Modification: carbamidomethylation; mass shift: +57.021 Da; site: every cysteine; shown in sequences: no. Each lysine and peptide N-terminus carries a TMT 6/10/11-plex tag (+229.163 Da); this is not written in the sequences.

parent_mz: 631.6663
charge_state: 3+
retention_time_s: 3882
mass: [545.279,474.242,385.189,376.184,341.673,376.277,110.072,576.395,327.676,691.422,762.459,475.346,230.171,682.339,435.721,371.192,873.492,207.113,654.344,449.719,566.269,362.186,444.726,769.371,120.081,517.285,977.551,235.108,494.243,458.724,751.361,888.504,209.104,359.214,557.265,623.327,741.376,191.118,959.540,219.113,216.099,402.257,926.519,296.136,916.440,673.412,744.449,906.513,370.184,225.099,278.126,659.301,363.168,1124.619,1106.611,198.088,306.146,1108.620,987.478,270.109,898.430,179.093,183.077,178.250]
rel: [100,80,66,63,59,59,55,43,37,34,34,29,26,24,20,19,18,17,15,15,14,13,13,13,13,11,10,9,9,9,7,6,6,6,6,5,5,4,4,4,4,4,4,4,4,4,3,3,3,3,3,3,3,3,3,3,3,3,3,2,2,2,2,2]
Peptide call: unidentified

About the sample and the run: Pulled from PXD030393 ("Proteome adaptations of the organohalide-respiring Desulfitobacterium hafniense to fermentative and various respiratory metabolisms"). Sample: Desulfitobacterium hafniense DCB-2. Conditions of this sample: strain: DCB-2; material: cells; extract: OFF-Gel peptide fraction; fraction: 02. Peptides were generated by digestion with trypsin. Which instrument and fragmentation? Orbitrap Fusion Lumos and HCD.